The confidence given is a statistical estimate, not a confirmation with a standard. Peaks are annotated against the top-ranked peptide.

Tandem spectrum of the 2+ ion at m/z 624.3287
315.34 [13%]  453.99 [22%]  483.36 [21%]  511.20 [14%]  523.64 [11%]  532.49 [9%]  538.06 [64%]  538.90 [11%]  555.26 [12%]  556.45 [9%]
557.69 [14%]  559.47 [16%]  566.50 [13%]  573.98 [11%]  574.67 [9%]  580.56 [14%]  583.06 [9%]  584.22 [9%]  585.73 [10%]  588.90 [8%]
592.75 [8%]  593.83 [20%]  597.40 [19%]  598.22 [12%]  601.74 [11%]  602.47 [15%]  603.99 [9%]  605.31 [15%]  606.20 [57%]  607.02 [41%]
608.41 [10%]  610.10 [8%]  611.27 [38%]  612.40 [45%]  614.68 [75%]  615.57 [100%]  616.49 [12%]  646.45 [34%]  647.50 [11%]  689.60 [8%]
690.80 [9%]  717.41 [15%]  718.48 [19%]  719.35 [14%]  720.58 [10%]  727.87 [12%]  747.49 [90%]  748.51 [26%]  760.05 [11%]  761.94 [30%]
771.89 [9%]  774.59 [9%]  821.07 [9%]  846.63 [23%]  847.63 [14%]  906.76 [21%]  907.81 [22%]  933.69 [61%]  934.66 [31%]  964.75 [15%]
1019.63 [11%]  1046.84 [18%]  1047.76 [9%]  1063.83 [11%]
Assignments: [(615.57, "precursor-H2O++"), (747.49, "y7+"), (933.69, "y9+"), (646.45, "y6+"), (934.66, "y9+ M+1"), (748.51, "y7+ M+1"), (846.63, "y8+"), (483.36, "b5-H2O+"), (1046.84, "y10+"), (559.47, "y5+"), (602.47, "b6+"), (847.63, "y8+ M+1"), (315.34, "b3+"), (647.50, "y6+ M+1"), (1047.76, "y10+ M+1"), (689.60, "b7+")]
Rank 1: NSLSVTSPDSLK
Confidence: firm
Calculated mass: 1246.6405 Da
Precursor error: +1.9 ppm
Share of listed intensity explained: 36%
Cleavages seen: 6 of 11
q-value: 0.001

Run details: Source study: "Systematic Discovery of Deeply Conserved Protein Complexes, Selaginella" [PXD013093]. The sample analysed here came from Selaginella moellendorffii. Protease: trypsin. The spectra were recorded on Orbitrap Fusion Lumos. MS2 resolution: low (0.5 m/z tolerance).